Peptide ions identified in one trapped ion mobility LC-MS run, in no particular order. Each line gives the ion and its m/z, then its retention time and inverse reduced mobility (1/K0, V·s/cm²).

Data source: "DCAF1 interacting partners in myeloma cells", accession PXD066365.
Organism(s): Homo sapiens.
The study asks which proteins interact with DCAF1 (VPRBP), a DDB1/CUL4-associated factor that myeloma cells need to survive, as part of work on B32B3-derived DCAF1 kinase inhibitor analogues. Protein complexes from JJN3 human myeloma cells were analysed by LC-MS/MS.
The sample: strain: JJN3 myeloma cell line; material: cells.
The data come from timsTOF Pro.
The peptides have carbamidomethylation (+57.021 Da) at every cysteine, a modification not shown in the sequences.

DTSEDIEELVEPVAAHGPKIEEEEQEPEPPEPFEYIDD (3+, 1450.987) RT 108.2 min; 1/K0 = 1.212
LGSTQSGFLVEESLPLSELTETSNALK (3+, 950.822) RT 108.9 min; 1/K0 = 1.138
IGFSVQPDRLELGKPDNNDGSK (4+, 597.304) RT 72.3 min; 1/K0 = 0.853
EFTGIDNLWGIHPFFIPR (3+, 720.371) RT 110.6 min; 1/K0 = 0.961
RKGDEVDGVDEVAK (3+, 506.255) RT 34.8 min; 1/K0 = 0.800
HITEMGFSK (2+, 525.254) RT 40.7 min; 1/K0 = 0.821
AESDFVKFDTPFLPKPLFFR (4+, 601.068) RT 105.6 min; 1/K0 = 0.904
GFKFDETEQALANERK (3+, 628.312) RT 60.9 min; 1/K0 = 0.882
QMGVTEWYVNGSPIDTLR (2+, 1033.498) RT 96.7 min; 1/K0 = 1.148
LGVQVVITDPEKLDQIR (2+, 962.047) RT 88.8 min; 1/K0 = 1.213
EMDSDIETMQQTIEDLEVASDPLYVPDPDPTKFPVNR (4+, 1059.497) RT 114.8 min; 1/K0 = 1.074